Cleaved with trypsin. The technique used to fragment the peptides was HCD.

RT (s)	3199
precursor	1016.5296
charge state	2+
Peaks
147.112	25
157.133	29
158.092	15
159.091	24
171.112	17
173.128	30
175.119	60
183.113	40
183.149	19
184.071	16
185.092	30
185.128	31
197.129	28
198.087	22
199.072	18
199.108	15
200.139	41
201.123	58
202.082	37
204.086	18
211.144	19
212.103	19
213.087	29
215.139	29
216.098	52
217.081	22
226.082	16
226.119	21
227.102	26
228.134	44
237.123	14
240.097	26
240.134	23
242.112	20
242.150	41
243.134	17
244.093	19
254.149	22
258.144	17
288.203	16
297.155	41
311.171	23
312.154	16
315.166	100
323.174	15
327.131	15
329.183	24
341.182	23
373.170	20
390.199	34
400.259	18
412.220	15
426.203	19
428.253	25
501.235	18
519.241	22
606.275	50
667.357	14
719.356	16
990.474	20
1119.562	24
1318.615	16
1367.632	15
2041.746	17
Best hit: LSNLQSATVALSQISENEK
Confidence: very likely, 90%
Modified residues: none
Elemental formula: C85H146N24O33
Calculated monoisotopic mass: 2031.0484 Da
Precursor mass error: -1.9 ppm
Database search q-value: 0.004
Measured neutral mass: 2031.045 Da
Peak annotations:
147.112 → y1
173.128 → a2
183.113 → b2-H2O
201.123 → b2
258.144 → y2-H2O
297.155 → b3-H2O
311.171 → int. LQS-H2O
315.166 → b3
329.183 → int. LQS
373.170 → y3-NH3
390.199 → y3
400.259 → a4
428.253 → b4
501.235 → y4-H2O
519.241 → y4
606.275 → y5
719.356 → y6